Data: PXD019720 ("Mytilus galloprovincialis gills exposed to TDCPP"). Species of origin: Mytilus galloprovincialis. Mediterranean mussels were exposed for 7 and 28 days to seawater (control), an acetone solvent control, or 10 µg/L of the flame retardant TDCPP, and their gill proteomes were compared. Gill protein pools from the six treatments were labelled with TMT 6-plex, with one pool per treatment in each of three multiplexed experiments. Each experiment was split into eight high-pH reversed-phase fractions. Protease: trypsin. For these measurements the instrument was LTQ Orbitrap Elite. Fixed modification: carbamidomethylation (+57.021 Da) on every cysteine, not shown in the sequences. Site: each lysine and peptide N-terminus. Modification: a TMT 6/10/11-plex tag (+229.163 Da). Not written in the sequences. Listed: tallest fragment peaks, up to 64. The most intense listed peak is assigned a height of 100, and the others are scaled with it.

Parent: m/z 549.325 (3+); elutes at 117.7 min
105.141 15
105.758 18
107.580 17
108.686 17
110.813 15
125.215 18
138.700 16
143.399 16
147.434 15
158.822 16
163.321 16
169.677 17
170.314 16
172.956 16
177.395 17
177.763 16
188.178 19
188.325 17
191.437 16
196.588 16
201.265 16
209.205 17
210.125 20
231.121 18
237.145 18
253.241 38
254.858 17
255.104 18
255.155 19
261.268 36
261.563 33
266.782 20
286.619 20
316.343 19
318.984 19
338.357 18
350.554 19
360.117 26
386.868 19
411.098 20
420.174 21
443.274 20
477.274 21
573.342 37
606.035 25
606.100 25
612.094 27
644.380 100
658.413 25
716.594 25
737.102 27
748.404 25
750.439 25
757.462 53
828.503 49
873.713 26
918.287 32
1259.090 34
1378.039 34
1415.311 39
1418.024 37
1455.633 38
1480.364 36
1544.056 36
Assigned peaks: {"573.342": "b(3)+", "644.380": "b(4)+", "757.462": "b(5)+", "828.503": "b(6)+"}
Peptide call: EITALAPPTM(ox)K 90%
Modified residues: oxidation on M10 | Molecular formula: C68[13C]8H130N14[15N]2O21S | Calculated mass: 1644.9526 Da | Explained intensity: 15% | Cleavages seen: 4 of 10 | Order not fixed by the main ion series: E1-T3, P7-K11